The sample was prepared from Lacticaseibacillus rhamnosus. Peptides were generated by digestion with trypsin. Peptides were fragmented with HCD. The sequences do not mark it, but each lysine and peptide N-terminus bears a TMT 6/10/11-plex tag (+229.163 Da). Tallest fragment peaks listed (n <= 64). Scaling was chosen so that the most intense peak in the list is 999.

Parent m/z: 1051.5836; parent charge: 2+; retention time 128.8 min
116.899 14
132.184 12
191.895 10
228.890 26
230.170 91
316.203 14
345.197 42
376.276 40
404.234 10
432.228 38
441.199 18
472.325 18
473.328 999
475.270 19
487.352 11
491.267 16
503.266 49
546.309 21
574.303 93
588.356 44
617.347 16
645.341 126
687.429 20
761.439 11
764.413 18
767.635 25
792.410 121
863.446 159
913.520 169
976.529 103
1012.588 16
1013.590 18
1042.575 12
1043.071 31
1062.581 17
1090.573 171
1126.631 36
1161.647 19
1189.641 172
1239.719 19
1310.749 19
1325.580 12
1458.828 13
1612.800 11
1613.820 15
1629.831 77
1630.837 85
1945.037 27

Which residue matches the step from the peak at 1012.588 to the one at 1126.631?
The spacing comes out at 114.043. That corresponds to asparagine (N), residue mass 114.043.

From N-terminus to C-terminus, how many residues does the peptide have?
The peptide has 16 residues.

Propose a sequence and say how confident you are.
DSAAAFALNVPEVDPK - very strong, 99%

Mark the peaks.
y1+ (376.28); y2+ (473.33); y3+ (588.36); y4+ (687.43); y6+ (913.52); y7+ (1012.59); y8+ (1126.63); y9+ (1239.72); y10+ (1310.75); b1+ (345.20); b2+ (432.23); b3+ (503.27); b4+ (574.30); b5+ (645.34); b6+ (792.41); b7+ (863.45); b8+ (976.53); b9+ (1090.57); b10+ (1189.64); b14+ (1629.83); b14-NH3+ (1612.80); a2+ (404.23); a3+ (475.27); a4+ (546.31); a5+ (617.35); a6+ (764.41); a9+ (1062.58); a10+ (1161.65); precursor-H2O++ (1042.58); precursor-NH3++ (1043.07); int(PEVD) (441.20); intact tag (230.17); y7+ iso1 (1013.59); b14+ iso1 (1630.84)

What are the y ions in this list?
y1, y2, y3, y4, y6, y7, y8, y9 and y10.